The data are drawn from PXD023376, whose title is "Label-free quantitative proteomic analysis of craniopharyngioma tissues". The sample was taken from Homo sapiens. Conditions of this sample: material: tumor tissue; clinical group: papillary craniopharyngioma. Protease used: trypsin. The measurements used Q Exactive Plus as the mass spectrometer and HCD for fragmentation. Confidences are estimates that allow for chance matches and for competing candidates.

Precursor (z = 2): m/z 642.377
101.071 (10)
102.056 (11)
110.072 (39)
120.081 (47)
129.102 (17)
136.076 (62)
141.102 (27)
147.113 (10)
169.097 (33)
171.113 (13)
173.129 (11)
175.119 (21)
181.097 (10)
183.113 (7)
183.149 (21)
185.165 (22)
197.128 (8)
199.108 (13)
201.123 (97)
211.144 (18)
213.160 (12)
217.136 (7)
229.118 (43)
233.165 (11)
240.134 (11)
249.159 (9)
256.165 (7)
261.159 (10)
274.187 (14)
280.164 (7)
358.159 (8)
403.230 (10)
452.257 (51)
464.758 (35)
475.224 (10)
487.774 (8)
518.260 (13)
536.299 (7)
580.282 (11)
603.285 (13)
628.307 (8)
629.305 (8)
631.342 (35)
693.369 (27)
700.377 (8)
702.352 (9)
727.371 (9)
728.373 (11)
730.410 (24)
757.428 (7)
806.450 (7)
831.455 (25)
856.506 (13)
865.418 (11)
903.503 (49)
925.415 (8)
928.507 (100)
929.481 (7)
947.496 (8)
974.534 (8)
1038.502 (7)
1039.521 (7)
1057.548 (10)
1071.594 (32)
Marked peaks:
| m/z | ion |
|---|---|
| 175.119 | y1 |
| 580.282 | y5 |
| 693.369 | y6 |
| 806.450 | y7 |
| 903.503 | y8 |
| 452.257 | y8^2+ |
| 974.534 | y9 |
| 487.774 | y9^2+ |
| 1071.594 | y10 |
| 536.299 | y10^2+ |
| 213.160 | b2 |
| 185.165 | a2 |
| 101.071 | imm. Q |
| 136.076 | imm. Y |
Possible peptides: {"VLPAPILQYGGR": "firm"}
Bond coverage: 7 of 11
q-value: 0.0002
Protein: Protein argonaute-1 (AGO1, Q9UL18)
Neutral mass: 1282.739 Da